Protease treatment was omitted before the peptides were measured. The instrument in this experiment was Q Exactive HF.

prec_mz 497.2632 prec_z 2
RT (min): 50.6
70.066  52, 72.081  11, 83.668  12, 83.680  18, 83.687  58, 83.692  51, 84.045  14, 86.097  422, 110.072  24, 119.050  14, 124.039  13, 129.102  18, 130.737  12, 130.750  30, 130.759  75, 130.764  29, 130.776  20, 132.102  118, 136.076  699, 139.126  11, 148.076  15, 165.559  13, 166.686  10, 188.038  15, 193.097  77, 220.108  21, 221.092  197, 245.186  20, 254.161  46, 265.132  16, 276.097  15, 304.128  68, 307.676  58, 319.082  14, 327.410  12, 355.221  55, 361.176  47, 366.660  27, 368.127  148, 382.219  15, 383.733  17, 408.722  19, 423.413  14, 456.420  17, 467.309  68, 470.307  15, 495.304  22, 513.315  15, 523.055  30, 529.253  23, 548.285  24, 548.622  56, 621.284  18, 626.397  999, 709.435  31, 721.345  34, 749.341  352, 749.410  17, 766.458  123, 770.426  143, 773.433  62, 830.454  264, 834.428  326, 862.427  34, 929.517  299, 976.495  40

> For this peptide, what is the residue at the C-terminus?
Leucine or isoleucine, written L/I.

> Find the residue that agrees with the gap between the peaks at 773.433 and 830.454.
The difference is 57.021, which corresponds to glycine (G), residue mass 57.021.

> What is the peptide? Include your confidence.
YGM(+15.99)PRQIL, very high

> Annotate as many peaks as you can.
70.07 is imm(P); 84.05 is imm(Q-NH3); 86.10 is imm(L/I); 132.10 is y1+; 136.08 is imm(Y); 193.10 is a2+; 221.09 is b2+; 245.19 is y2+; 254.16 is internal PR; 304.13 is b3-CH4SO+; 366.66 is b6-NH3++; 368.13 is b3+; 382.22 is internal PRQ; 495.30 is internal PRQI; 529.25 is internal M(+15.99)PRQ; 621.28 is b5+; 626.40 is y5+; 709.44 is y6-CH4SO+; 721.35 is a6+; 749.34 is b6+; 766.46 is y7-CH4SO+; 773.43 is y6+; 830.45 is y7+; 834.43 is a7+; 862.43 is b7+

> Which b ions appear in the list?
b2, b3, b5, b6 and b7.

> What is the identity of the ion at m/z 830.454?
m/z 830.454: y7+, the last 7 residues (GMPRQIL), charge 1+.